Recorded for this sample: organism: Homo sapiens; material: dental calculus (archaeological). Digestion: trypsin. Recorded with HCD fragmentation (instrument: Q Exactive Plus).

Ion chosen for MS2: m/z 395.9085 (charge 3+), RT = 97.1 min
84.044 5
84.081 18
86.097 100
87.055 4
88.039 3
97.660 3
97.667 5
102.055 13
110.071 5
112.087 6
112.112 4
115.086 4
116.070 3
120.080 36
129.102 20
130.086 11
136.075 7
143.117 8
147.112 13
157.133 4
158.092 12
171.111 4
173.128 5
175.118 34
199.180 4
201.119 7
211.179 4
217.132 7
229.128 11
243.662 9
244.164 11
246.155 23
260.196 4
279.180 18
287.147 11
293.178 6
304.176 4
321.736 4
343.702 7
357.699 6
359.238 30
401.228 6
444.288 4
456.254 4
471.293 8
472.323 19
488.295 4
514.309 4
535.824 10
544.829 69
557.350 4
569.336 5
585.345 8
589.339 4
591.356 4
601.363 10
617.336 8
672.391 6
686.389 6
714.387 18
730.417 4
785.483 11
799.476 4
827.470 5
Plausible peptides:
#1 PFRLAELLAR: near certain, 99%
Modifications: none
Formula: C55H92N16O13
Monoisotopic mass: 1184.7030 Da
Precursor error: +0.6 ppm
Matched intensity: 68%
Cleavages seen: 9 of 9
Stretches of unproven order: none
Assigned peaks: imm(E-H2O) = 84.044, imm(L/I) = 86.097, imm(E) = 102.055, imm(R-NH3) = 112.087, imm(F) = 120.080, y1-NH3+ = 158.092, y1+ = 175.118, b3++ = 201.119, a2+ = 217.132, y2-NH3+ = 229.128, y2+ = 246.155, b5++ = 293.178, int. FR = 304.176, b6++ = 357.699, y3+ = 359.238, b3+ = 401.228, y8++ = 471.293, y4+ = 472.323, int. FRLA = 488.295, b4+ = 514.309, y9-H2O++ = 535.824, y9++ = 544.829, a5+ = 557.350, b5+ = 585.345, y5+ = 601.363, y6+ = 672.391, b6+ = 714.387, y7+ = 785.483, a7+ = 799.476, b7+ = 827.470